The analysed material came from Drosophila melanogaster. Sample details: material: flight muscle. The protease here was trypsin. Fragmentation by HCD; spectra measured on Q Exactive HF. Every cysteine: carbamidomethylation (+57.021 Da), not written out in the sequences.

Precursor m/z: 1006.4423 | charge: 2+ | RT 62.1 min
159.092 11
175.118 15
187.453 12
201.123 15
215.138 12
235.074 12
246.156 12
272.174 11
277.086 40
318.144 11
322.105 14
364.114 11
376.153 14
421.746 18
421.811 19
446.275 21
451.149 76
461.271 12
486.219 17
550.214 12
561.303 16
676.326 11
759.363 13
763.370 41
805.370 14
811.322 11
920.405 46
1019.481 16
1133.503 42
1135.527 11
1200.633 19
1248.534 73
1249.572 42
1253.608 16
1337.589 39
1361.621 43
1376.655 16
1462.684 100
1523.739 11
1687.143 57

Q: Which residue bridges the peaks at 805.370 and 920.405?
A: The peaks are 115.035 apart, matching aspartate (D) with residue mass 115.027.

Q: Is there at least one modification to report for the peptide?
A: Yes, it bears oxidation on M3.

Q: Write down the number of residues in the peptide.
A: Number of residues: 17.

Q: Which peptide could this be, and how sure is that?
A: {"SSM[Oxidation]EVTLDNVDEDDWIK": "99%"}

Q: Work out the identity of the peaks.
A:
159.092  immonium W
201.123  internal-VT
215.138  internal-TL
235.074  internal-SM[Oxidation]
277.086  internal-M[Oxidation]E
322.105  b3+
364.114  internal-SM[Oxidation]E
376.153  internal-M[Oxidation]EV
446.275  y3+
451.149  b4+
486.219  b5-CH4SO+
550.214  b5+
561.303  y4+
676.326  y5+
805.370  y6+
920.405  y7+
1019.481  y8+
1133.503  y9+
1248.534  y10+
1361.621  y11+
1462.684  y12+

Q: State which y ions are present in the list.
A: y3, y4, y5, y6, y7, y8, y9, y10, y11 and y12.